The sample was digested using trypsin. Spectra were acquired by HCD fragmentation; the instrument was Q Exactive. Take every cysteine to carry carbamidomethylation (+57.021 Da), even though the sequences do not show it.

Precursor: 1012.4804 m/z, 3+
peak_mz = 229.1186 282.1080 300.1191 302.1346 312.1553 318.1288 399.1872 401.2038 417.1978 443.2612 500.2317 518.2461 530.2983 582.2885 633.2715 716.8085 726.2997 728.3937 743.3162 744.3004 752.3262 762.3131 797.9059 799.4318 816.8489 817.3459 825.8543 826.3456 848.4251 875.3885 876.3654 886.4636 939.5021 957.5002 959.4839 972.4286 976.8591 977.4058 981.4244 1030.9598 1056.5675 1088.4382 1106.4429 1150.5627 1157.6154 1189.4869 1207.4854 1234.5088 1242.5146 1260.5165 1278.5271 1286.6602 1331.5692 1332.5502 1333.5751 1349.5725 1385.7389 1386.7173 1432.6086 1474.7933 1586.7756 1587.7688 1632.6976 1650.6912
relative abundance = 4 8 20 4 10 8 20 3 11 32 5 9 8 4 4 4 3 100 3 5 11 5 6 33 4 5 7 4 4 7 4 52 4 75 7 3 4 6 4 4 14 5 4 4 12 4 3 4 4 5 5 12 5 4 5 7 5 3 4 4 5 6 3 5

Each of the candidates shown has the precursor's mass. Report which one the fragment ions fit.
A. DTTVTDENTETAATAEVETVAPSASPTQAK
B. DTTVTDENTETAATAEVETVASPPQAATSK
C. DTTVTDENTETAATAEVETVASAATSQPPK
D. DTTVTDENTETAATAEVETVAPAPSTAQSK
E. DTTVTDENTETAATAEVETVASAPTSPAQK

E, which is DTTVTDENTETAATAEVETVASAPTSPAQK. Series b and y, matched ions: 18 for A, 19 for B, 20 for C, 18 for D and 22 for E.

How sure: confident, 99%
Assignments:
728.3937 y7+
957.5002 y10+
886.4636 y9+
799.4318 y8+
443.2612 y4+
399.1872 b4-H2O+
300.1191 b3-H2O+
1056.5675 y11+
1157.6154 y12+
1286.6602 y13+
417.1978 b4+
518.2461 b5+
530.2983 y5+
318.1288 b3+
1349.5725 b13+
977.4058 b9+
744.3004 b7-H2O+
762.3131 b7+
1088.4382 b10-H2O+
1650.6912 b16+
500.2317 b5-H2O+
1260.5165 b12-H2O+
1331.5692 b13-H2O+
1385.7389 y14+
1278.5271 b12+
229.1186 int. EV
876.3654 b8+
582.2885 int. PTSPAQ
1332.5502 b13-NH3+
1106.4429 b10+
1189.4869 b11-H2O+
302.1346 int. ETA
1432.6086 b14-H2O+
633.2715 b6+
401.2038 int. TAEV
1632.6976 b16-H2O+
1207.4854 b11+